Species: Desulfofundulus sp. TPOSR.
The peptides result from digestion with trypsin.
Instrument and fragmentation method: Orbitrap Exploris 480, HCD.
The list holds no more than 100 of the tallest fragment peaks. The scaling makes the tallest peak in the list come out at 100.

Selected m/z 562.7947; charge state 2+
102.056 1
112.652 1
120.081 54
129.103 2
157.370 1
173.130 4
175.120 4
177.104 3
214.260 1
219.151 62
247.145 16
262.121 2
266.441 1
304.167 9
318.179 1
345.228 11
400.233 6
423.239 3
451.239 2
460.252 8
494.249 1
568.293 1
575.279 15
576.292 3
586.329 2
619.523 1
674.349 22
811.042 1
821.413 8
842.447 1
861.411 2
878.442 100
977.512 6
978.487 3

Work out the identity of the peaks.
y1 = 175.120 | y3 = 345.228 | y4 = 460.252 | y5 = 575.279 | y6 = 674.349 | y7 = 821.413 | y8 = 878.442 | y9 = 977.512 | b2 = 247.145 | b3 = 304.167 | b4 = 451.239 | y8-NH3 = 861.411 | a2 = 219.151 | a4 = 423.239 | immonium F = 120.081

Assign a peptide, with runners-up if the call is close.
* FVGFVDDLGR [confident]

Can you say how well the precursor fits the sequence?
Error +7.7 ppm vs. calculated m/z 562.7904.